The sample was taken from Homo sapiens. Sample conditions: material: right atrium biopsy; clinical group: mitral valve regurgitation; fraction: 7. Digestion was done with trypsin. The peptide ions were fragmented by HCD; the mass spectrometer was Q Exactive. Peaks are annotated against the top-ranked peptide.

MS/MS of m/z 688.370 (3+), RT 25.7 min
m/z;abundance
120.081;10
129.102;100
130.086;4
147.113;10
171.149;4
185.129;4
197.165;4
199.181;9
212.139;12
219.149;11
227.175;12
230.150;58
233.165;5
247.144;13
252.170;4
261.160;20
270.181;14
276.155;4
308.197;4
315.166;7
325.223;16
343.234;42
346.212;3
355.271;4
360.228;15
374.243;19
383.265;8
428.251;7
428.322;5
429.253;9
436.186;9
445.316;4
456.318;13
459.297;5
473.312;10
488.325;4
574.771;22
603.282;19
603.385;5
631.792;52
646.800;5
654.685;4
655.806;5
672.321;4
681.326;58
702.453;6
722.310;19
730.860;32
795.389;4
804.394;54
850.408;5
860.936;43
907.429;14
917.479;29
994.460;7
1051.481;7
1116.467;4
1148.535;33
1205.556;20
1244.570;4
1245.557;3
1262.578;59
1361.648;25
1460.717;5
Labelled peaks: [(147.11, "y1"), (276.16, "y2"), (436.19, "y3"), (722.31, "y6"), (850.41, "y7"), (907.43, "y8"), (994.46, "y9"), (1051.48, "y10"), (1148.54, "y11"), (574.77, "y11^2"), (1205.56, "y12"), (603.28, "y12^2"), (1262.58, "y13"), (631.79, "y13^2"), (1361.65, "y14"), (681.33, "y14^2"), (1460.72, "y15"), (730.86, "y15^2"), (804.39, "y16^2"), (860.94, "y17^2"), (917.48, "y18^2"), (654.69, "y19^3"), (230.15, "b2"), (343.23, "b3"), (456.32, "b4"), (603.39, "b5"), (702.45, "b6"), (129.10, "y1-H2O"), (130.09, "y1-NH3"), (1244.57, "y13-H2O"), (1245.56, "y13-NH3"), (672.32, "y14-H2O^2"), (795.39, "y16-H2O^2"), (212.14, "b2-H2O"), (325.22, "b3-H2O"), (428.32, "a4"), (199.18, "int II-CO"), (219.15, "int FV-CO"), (227.18, "int II"), (233.17, "int IF-CO"), (247.14, "int FV"), (261.16, "int IF"), (346.21, "int FVV"), (355.27, "int KII"), (360.23, "int IFV"), (374.24, "int IIF"), (459.30, "int IFVV"), (473.31, "int IIFV"), (120.08, "F immonium")]
Candidate sequences:
* TKIIFVVGGPGSGKGTQC(cam)EK, 0.99
Calculated mass: 2062.0881 Da | Matched intensity: 91% | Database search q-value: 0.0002 | Source protein: Adenylate kinase isoenzyme 1 (AK1, P00568) | Protein positions: 8-27 | Species: Homo sapiens | Precursor neutral mass: 2062.088 Da | Order not shown by the fragments: G15-Q17